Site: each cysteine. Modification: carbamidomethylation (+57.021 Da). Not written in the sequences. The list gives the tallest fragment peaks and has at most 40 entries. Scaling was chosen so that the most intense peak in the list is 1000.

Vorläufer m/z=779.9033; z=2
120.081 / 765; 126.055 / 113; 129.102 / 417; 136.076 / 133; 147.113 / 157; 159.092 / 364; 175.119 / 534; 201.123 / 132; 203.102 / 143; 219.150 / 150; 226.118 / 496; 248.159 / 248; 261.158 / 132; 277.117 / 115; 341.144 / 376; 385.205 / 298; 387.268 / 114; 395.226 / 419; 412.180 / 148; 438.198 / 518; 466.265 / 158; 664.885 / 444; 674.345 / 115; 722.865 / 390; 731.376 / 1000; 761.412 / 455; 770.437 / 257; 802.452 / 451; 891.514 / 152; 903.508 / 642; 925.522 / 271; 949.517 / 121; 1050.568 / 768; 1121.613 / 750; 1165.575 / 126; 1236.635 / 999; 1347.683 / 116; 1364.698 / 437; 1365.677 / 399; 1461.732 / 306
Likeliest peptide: PPQDAFTTQWLVR
ID confidence: almost certain
Molecular formula: C72H107N19O20 | Calculated monoisotopic mass: 1557.7940 Da | Precursor error: -1.2 ppm | Share of listed intensity explained: 67%
Marked peaks:
120.081: Imm-F
159.092: Imm-W
175.119: y1
203.102: TT internal
226.118: PQ internal
341.144: PQD internal
387.268: y3
412.180: PQDA internal
438.198: b4
674.345: y11-NH3++
722.865: y12-NH3++
731.376: y12++
802.452: y6
903.508: y7
1050.568: y8
1121.613: y9
1236.635: y10
1347.683: y11-NH3
1364.698: y11
1461.732: y12

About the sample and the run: The sample was sourced from Homo sapiens. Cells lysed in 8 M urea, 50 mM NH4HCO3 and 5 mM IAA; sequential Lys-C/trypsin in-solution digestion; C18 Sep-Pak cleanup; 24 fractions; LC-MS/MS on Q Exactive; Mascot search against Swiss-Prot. The sample: run type: fraction series; strain: MHCC97H; material: cells; health: hepatocellular carcinoma; method: Q Exactive, data-dependent LC-MS/MS; fraction: fraction 13. How were the ions fragmented? By HCD.